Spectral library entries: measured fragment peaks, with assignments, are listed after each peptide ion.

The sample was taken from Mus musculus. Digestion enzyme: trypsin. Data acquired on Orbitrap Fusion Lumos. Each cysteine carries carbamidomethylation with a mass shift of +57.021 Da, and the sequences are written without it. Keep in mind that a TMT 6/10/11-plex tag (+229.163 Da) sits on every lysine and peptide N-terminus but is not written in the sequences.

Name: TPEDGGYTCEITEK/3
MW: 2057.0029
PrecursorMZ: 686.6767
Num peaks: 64
133.043 16 immonium C(cam)
136.076 74 immonium Y
141.066 3
158.093 8
169.134 4
171.077 5
173.150 4
175.119 10
176.160 4
184.108 3
187.145 4 int IT-CO
193.097 7
197.129 4 int IT-H2O
199.072 6
215.139 6 int IT
230.170 45 cleaved tag
247.108 3
262.086 9 int TC
273.054 3
287.193 5
290.081 15 int CE
300.119 5
303.223 5 a1
304.129 3 int GYT-H2O
322.140 5 int GYT
331.219 42 b1
345.224 3
376.276 62 y1
384.692 5
391.129 7 int TCE
487.309 6 y2-H2O
505.319 49 y2
525.259 4
525.752 11
529.321 3 a3
551.256 3
557.314 22 b3
575.325 7
588.357 5 y3-H2O
591.243 5
606.367 100 y3
672.342 49 b4
702.276 3
719.451 26 y4
729.363 16 b5
758.390 5 a6
768.374 10 b6-H2O
786.385 70 b6
830.485 4 y5-H2O
848.494 11 y5
903.447 4
921.453 17 a7
946.449 3
948.451 3
949.448 28 b7
1006.468 3
1008.528 6 y6
1022.500 5 a8
1032.485 11 b8-H2O
1050.494 11 b8
1119.516 5
1182.526 3
1311.565 3
1339.570 4 b10
P(correct): 0.99

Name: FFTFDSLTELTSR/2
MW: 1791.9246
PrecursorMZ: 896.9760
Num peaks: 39
120.081 21 immonium F
132.909 5
136.076 10
145.707 5
158.093 6 y1-NH3
164.864 5
173.129 7
173.150 6
175.119 26 y1
188.160 16
230.171 100 cleaved tag
236.086 5
245.124 7 y2-NH3
248.181 18
312.231 5
343.255 6
349.244 17 a1
376.276 22
377.239 27 b1
413.203 6
435.157 5
451.661 5
473.331 5
476.284 12 y4
489.362 7
513.540 5
524.308 11 b2
539.418 5
625.357 8 b3
713.478 8
743.389 6
887.451 25 b5
906.489 30 y8
974.484 11 b6
1168.587 8 y10
1171.601 5
1269.630 6 y11
1635.813 5
1636.820 7
P(correct): 0.99

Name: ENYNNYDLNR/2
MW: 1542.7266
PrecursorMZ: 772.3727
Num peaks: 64
136.076 41 immonium Y
157.072 5
158.093 16 y1-NH3
175.119 71 y1
176.160 4
186.153 6
188.160 9
201.124 8
228.135 5 int LN
229.094 6 int NN
230.171 66 cleaved tag
238.083 6
250.119 9 int NY-CO
255.109 13
272.136 26 y2-NH3
278.114 14 int NY
279.098 6 int YD
289.163 13 y2
331.219 29 a1
359.214 38 b1
367.210 5
368.194 7
375.131 6
376.276 5
385.220 14 y3-NH3
392.157 6 int NYN
393.141 5 int NYD
402.247 100 y3
432.707 5
445.262 10 a2
473.257 46 b2
490.158 4
500.247 6 y4-NH3
507.184 4 int NNYD
517.274 9 y4
608.325 25 a3
636.320 28 b3
653.347 4
680.338 8 y5
722.369 8 a4
750.363 31 b4
763.859 8 precursor-NH3^2
777.354 9 y6-NH3
794.380 7 y6
836.411 9 a5
847.380 9 b5-NH3
864.406 34 b5
891.397 7 y7-NH3
908.423 9 y7
999.474 6 a6
1027.469 6 b6
1071.488 10 y8
1125.471 15 b7-NH3
1142.496 41 b7
1168.503 7 y9-NH3
1185.529 14 y9
1314.572 5
1368.586 6
1369.585 9
1371.596 7
1385.609 14
1386.609 25
1388.619 18
1389.618 18
P(correct): 0.99

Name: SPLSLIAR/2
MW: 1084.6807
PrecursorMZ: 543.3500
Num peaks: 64
120.081 12
136.076 7
158.093 18 y1-NH3
159.092 4
173.150 8
175.119 77 y1
175.157 5
176.160 7
183.150 7 int PL-CO
185.129 4 int IA
186.153 7
188.160 10
211.145 6 int PL
229.130 17 y2-NH3
230.171 100 cleaved tag
246.157 10 y2
248.181 46
255.146 4
280.166 6 int PLS-H2O
287.193 8
289.208 27 a1
291.672 5
298.177 13 int PLS
312.168 4
314.230 12
315.260 9
317.203 39 b1
319.191 6
340.199 4
342.215 6 y3-NH3
343.255 20
376.277 11
383.266 5
393.251 9
411.261 12 int PLSL
456.340 12
473.329 4
524.346 5 int PLSLI
527.340 14 b3
530.294 5
534.345 7 precursor-H2O^2
559.358 10 y5
586.378 6 a4
596.362 18 b4-H2O
614.373 60 b4
643.378 6
655.436 11
672.441 5 y6
699.463 15 a5
709.447 12 b5-H2O
727.457 56 b5
742.459 6
752.470 5 y7-NH3
768.520 4
769.495 51 y7
840.542 15 b6
856.528 17
910.548 5
913.555 6
926.581 5
927.569 31
928.566 49
930.576 35
931.573 36
P(correct): 0.99